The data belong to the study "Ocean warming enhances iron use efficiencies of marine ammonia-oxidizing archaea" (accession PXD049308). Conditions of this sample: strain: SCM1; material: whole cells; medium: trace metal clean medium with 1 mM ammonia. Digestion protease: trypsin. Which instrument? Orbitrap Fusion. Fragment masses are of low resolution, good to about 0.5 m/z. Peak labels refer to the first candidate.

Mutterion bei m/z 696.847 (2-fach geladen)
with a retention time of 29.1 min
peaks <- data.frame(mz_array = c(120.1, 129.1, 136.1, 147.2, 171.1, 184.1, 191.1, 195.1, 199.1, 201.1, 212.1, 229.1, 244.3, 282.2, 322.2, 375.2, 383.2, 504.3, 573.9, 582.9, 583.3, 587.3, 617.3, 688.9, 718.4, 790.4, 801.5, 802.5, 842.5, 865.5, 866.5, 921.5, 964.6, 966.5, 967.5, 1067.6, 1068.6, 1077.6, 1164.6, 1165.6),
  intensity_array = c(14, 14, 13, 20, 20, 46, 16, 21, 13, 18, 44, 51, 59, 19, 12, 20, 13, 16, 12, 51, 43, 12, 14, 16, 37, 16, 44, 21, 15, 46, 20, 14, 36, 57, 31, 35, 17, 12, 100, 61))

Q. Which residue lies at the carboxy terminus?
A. Lysine, K.

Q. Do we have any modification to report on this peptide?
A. The answer is no.

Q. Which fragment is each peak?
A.
ion	m/z
y1 +K	147.2
y2 +P	244.3
y3 +M	375.2
y4 +E	504.3
y5 +I	617.3
y6 +T	718.4
y7 +F	865.5
y8 +T	966.5
y9 +T	1067.6
y10 +P	1164.6
y10++	582.9
b2 +NN	229.1
y1-H2O	129.1
y10-H2O++	573.9
b2-NH3	212.1
a2	201.1
immonium F	120.1
y7 isotope	866.5
y8 isotope	967.5
y9 isotope	1068.6
y10 isotope	1165.6

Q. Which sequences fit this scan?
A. NNPTTFTIEMPK
Posterior probability: 99%

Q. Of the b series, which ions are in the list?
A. b2.

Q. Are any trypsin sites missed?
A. None.

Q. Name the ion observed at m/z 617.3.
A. The ion y5 accounts for m/z 617.3: the last 5 residues (IEMPK), charge 1+.

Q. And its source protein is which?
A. Histidine kinase (Nmar_0189, A9A1W4), residues 577 to 588.